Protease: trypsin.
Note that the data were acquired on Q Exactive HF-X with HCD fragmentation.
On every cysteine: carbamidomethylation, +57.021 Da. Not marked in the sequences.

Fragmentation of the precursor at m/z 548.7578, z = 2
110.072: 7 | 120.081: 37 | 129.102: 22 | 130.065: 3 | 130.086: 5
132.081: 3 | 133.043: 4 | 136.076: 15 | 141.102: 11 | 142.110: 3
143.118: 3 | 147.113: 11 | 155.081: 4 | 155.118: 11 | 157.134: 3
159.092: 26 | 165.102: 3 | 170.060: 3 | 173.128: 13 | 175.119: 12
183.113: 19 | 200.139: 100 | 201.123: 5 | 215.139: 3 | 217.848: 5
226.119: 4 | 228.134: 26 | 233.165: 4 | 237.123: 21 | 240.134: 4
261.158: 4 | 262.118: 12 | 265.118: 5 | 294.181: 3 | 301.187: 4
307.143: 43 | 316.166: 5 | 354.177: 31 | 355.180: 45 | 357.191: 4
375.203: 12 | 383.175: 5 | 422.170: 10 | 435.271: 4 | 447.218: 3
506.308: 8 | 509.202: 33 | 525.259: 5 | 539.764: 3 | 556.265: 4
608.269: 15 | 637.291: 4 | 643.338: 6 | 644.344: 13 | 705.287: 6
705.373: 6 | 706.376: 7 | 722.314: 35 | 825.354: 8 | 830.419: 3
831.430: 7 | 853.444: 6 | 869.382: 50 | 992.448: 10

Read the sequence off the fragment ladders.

Precursor record: m/z 548.7578 | charge 2+ | neutral mass 1095.501 Da.

y series read C-terminus first; origin at water plus a proton (19.018):
y1 147.113: +128.095 = K
y2 307.143: +160.030 = C(+57.02)
y3 422.170: +115.027 = D
y4 509.202: +87.032 = S
y5 608.269: +99.067 = V
y6 722.314: +114.045 = N
y7 869.382: +147.068 = F
The whole peptide (MH+) lies 227.13 above the last y ion, matching perhaps A + R, or L/I + N, or Q + V (order unknown)

Here is the b series, read from the N-terminus and starting from a proton (1.007):
b2 228.134: +227.127 = perhaps A + R, or L/I + N, or Q + V (order unknown)
b3 375.203: +147.069 = F

These singly charged ions give only part of the sequence: (227.127 Da)FNVSDCK.

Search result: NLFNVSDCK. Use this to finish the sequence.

NL accounts for the 227.127 gap (calc. 227.127).
The whole peptide comes to 1095.502 Da, against 1095.501 measured.

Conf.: confident
Identified fragments: 147.113 = y1, 307.143 = y2, 422.170 = y3, 509.202 = y4, 608.269 = y5, 722.314 = y6, 869.382 = y7, 228.134 = b2, 375.203 = b3, 129.102 = y1-H2O, 130.086 = y1-NH3, 705.287 = y6-NH3, 357.191 = b3-H2O, 200.139 = a2, 233.165 = internal LF-CO, 261.158 = internal LF, 262.118 = internal FN, 120.081 = imm(F), 133.043 = imm(C(cam))